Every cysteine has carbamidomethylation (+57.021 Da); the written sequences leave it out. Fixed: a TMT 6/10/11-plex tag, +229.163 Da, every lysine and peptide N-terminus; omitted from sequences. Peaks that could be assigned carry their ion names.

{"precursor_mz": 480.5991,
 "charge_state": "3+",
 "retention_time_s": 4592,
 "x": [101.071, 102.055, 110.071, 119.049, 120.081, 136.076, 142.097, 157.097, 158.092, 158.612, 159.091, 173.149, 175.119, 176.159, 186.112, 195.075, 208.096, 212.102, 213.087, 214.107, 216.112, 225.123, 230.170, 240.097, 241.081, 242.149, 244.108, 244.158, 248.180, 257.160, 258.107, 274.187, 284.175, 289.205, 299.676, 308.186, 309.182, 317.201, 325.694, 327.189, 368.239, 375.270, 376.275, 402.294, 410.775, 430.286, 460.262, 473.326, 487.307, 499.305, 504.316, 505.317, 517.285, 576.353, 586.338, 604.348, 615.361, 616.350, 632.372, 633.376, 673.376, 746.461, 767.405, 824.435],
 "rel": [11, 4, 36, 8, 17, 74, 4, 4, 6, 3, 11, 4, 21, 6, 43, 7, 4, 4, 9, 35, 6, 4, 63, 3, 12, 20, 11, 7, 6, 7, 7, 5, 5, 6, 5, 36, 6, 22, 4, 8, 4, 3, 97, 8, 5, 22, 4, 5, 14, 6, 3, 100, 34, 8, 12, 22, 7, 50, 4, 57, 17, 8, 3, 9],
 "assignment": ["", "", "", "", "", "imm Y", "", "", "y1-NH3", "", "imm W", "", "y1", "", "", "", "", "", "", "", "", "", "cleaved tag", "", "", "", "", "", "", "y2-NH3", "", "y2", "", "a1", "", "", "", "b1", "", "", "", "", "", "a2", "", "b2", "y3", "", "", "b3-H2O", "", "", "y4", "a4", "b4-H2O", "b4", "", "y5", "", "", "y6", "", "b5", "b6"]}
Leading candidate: SLSSYGVGWVR (0.99)
Modified residues: only the fixed ones
Cleavage: one end was not made by the enzyme

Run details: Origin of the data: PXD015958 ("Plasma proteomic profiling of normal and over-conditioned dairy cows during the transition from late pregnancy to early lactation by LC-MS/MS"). Sample origin: Bos taurus. Sample details: strain: Holstein; material: blood plasma. Digested with trypsin. Mass spectrometer: Q Exactive Plus.